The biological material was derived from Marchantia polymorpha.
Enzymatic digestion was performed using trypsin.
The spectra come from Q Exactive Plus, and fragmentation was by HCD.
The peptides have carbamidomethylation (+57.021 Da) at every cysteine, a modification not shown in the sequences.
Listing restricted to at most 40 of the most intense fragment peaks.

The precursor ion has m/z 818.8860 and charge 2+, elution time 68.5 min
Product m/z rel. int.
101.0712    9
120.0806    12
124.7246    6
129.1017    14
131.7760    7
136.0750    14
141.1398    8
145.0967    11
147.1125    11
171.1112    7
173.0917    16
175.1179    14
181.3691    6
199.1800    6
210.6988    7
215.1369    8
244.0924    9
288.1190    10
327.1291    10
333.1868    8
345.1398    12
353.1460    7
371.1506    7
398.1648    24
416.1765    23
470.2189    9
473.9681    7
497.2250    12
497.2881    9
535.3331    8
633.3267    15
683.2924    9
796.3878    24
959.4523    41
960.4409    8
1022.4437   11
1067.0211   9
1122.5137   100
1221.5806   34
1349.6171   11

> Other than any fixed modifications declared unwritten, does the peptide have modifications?
None to report.

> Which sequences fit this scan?
1) TADGAVYYYNSVTGR, 0.99

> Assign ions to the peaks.
ion	m/z
Imm-Y	136.0750
a2	145.0967
internal AV	171.1112
b2	173.0917
y1	175.1179
internal ADG	244.0924
b3	288.1190
b4-H2O	327.1291
y3	333.1868
b4	345.1398
b5-H2O	398.1648
b5	416.1765
b6-H2O	497.2250
y6	633.3267
y7	796.3878
y8	959.4523
y9	1122.5137
y10	1221.5806

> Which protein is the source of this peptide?
WW domain-containing protein (AXG93_4874s1410, A0A176WHZ5), residues 341 to 355.

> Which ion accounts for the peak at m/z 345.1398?
You are looking at b4 at m/z 345.1398, which corresponds to the first 4 residues (TADG), charge 1+.